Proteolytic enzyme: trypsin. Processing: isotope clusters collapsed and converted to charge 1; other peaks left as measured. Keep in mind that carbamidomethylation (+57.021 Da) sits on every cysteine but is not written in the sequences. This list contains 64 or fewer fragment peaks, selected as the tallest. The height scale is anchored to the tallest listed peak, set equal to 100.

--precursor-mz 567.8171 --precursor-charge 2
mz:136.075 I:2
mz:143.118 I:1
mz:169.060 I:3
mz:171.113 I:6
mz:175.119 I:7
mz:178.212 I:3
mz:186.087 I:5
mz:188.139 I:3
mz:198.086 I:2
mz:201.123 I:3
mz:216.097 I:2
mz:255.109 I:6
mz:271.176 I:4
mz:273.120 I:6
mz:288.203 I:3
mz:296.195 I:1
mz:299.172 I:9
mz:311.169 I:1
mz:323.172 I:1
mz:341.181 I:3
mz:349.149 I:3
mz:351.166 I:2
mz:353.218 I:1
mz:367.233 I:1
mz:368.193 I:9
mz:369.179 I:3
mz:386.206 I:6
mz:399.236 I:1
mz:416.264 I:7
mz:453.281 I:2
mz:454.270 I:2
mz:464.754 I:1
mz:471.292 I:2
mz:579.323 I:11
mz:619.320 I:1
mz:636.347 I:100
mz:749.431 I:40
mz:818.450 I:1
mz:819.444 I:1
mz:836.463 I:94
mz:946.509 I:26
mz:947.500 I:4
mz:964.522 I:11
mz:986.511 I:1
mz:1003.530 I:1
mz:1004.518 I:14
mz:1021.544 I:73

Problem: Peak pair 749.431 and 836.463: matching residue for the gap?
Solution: The gap is 87.032, which matches serine (S), residue mass 87.032.

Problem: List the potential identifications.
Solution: IGQSIGYQIR
Reliability: very high

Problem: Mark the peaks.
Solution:
imm. Y: 136.075
a2: 143.118
b2: 171.113
y1: 175.119
GQ internal: 186.087
QS-H2O internal: 198.086
SI internal: 201.123
QS internal: 216.097
GQS-H2O internal: 255.109
a3: 271.176
GQS internal: 273.120
y2: 288.203
b3: 299.172
GYQ internal: 349.149
b4-H2O: 368.193
b4-NH3: 369.179
b4: 386.206
y3-NH3: 399.236
y3: 416.264
y4: 579.323
y5-NH3: 619.320
y5: 636.347
y6: 749.431
y7-H2O: 818.450
y7-NH3: 819.444
y7: 836.463
y8-H2O: 946.509
y8-NH3: 947.500
y8: 964.522
y9-H2O: 1003.530
y9-NH3: 1004.518
y9: 1021.544